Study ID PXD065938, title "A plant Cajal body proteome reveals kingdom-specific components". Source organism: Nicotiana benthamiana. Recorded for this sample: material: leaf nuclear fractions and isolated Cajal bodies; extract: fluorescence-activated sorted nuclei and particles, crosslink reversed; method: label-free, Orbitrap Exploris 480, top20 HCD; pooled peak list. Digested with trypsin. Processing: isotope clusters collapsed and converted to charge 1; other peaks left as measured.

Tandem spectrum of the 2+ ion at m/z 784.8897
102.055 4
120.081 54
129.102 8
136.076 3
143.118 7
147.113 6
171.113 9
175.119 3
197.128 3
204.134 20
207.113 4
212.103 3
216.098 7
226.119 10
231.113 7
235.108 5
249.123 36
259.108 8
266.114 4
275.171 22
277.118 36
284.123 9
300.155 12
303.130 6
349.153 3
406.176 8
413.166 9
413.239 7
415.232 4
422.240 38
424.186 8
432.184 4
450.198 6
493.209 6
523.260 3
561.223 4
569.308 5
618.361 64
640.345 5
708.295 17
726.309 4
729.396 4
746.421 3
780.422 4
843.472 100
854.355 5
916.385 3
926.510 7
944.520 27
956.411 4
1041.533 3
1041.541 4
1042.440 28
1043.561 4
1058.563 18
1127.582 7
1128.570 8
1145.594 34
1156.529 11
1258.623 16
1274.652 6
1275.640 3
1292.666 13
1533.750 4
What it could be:
* EFFSNTPQPVFAGK	confident
Modifications: none
Elemental formula: C74H105N17O21
Calculated monoisotopic mass: 1567.7671 Da
Matched intensity: 79%
Backbone bonds with an ion: 11 of 13
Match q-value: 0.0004
Source protein: Intron-binding protein aquarius (LOC107775465, A0A1S3YF87)
Residues: 1046-1059
Order not fixed by the main ion series: E1-F2, P9-V10
Peak annotations: 102.055 (a1+) | 120.081 (immonium F) | 129.102 (y1-H2O+) | 147.113 (y1+) | 197.128 (internal PV) | 204.134 (y2+) | 207.113 (internal FS-CO) | 216.098 (internal NT) | 226.119 (internal PQ) | 235.108 (internal FS) | 249.123 (a2+) | 259.108 (b2-H2O+) | 275.171 (y3+) | 277.118 (b2+) | 303.130 (internal SNT) | 349.153 (internal FSN) | 406.176 (b3-H2O+) | 415.232 (internal PVFA) | 422.240 (y4+) | 424.186 (b3+) | 450.198 (internal FSNT) | 493.209 (b4-H2O+) | 569.308 (internal PQPVF) | 618.361 (y6+) | 640.345 (internal PQPVFA) | 708.295 (b6-H2O+) | 726.309 (b6+) | 729.396 (y7-NH3+) | 746.421 (y7+) | 843.472 (y8+) | 926.510 (y9-H2O+) | 944.520 (y9+) | 1041.533 (y10-NH3+) | 1058.563 (y10+) | 1127.582 (y11-H2O+) | 1128.570 (y11-NH3+) | 1145.594 (y11+) | 1274.652 (y12-H2O+) | 1275.640 (y12-NH3+) | 1292.666 (y12+)